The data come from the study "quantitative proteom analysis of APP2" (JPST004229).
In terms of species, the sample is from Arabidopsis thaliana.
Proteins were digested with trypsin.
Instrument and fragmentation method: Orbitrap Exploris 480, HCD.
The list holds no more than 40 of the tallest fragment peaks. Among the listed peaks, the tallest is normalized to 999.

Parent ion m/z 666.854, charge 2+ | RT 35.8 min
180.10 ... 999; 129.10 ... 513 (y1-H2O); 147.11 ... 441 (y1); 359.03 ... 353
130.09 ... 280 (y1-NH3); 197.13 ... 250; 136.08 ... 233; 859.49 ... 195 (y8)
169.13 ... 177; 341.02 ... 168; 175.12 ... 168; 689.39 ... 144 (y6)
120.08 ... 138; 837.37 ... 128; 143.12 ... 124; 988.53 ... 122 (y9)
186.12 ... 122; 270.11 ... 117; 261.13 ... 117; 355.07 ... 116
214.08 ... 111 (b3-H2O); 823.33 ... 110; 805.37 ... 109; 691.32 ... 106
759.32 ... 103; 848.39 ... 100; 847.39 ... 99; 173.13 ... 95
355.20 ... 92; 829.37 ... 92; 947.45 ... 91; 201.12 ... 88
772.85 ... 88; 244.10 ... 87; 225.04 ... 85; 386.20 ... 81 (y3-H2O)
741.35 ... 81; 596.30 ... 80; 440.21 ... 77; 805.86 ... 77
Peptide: GSSIEGISVVQEK (confidence 90%)
PTMs: none; Molecular formula: C56H97N15O22; Intensity explained: 28%; Bonds covered: 4 of 12; Order not fixed by the main ion series: G1-I4, G6-I7, S8-E12